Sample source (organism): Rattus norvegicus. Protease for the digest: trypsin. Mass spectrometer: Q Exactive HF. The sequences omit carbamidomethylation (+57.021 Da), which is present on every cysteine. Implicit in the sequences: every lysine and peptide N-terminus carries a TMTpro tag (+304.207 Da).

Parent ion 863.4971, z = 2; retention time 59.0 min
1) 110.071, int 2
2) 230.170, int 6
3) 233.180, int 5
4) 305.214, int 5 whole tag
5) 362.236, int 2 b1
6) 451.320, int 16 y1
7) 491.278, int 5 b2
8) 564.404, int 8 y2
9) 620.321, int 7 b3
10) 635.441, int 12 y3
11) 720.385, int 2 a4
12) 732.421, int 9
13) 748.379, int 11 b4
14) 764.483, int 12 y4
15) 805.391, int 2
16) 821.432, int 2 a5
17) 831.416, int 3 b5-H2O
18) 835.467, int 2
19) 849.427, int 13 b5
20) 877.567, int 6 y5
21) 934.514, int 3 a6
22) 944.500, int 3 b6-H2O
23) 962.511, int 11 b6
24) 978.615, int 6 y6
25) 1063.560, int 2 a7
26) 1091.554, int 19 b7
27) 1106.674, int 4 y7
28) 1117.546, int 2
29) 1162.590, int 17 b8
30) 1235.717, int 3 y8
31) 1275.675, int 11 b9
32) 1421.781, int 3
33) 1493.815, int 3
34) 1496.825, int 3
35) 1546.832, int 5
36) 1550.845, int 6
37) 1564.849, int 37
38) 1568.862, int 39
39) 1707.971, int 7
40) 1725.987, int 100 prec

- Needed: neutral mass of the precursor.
  A neutral mass of 1724.980 Da follows from (m/z − 1.00728) × 2.

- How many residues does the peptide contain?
  A total of 10 residues.

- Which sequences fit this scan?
  GEEQTIEALK
Confidence: 99%
Other possibilities: none close

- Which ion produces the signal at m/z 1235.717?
  The m/z 1235.717 peak is y8, meaning the last 8 residues (EQTIEALK), charge 1+.

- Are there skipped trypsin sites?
  There are none.